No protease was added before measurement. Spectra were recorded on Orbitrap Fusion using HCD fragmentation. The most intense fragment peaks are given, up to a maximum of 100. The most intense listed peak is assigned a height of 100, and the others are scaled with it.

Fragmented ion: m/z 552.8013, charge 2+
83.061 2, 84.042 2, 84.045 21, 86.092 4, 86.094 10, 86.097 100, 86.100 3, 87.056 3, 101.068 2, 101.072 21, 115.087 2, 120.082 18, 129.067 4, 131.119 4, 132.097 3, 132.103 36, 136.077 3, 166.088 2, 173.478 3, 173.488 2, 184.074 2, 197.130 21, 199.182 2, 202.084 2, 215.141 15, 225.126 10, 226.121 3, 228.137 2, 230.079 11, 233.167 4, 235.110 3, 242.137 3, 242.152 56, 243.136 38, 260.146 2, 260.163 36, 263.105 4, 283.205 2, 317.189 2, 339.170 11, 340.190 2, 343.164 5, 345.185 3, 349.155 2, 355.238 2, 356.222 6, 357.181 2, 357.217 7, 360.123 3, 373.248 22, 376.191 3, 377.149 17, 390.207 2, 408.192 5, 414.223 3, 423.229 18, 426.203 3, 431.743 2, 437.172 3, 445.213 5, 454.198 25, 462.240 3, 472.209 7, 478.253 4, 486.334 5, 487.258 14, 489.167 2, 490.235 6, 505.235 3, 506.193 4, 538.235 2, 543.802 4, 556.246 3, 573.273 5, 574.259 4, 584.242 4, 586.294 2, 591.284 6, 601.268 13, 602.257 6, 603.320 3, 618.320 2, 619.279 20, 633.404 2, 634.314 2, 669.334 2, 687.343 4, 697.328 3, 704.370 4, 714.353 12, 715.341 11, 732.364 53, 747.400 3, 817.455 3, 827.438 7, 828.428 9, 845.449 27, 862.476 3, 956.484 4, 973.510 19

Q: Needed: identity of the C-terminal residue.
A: Leucine or isoleucine, L/I.

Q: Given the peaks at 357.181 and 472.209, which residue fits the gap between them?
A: gap=115.028; residue=aspartate (D); residue mass=115.027

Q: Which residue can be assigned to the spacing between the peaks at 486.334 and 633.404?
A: The residue mass of phenylalanine (F) is 147.068, which matches the gap of 147.070.

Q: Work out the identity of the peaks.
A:
132.103 → y1
260.163 → y2
373.248 → y3
486.334 → y4
633.404 → y5
862.476 → y7
243.136 → b2
357.181 → b3
472.209 → b4
619.279 → b5
732.364 → b6
845.449 → b7
973.510 → b8
242.152 → y2-H2O
355.238 → y3-H2O
356.222 → y3-NH3
225.126 → b2-H2O
339.170 → b3-H2O
454.198 → b4-H2O
601.268 → b5-H2O
602.257 → b5-NH3
714.353 → b6-H2O
715.341 → b6-NH3
827.438 → b7-H2O
828.428 → b7-NH3
956.484 → b8-NH3
215.141 → a2
591.284 → a5
704.370 → a6
817.455 → a7
543.802 → p-H2O 2+
202.084 → int(ND-CO)
228.137 → int(LN)
230.079 → int(ND)
235.110 → int(DF-CO)
263.105 → int(DF)
343.164 → int(LND)
376.191 → int(DFI)
377.149 → int(NDF)
490.235 → int(LNDF)
84.045 → immonium E-H2O
86.097 → immonium L/I
87.056 → immonium N
101.072 → immonium Q
120.082 → immonium F

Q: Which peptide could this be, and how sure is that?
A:
- ELNDFIIQL	0.99

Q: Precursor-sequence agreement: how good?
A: Taking 552.8004 as the calculated m/z, the error equals +1.6 ppm.

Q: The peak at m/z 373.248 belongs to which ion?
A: The signal at m/z 373.248 is annotated y3: the last 3 residues (IQL), charge 1+.

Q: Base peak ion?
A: You are looking at immonium L/I at m/z 86.097, which corresponds to the immonium ion of leucine or isoleucine.

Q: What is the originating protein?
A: Pre-mRNA-splicing regulator WTAP (WTAP, Q15007), residues 203 to 211.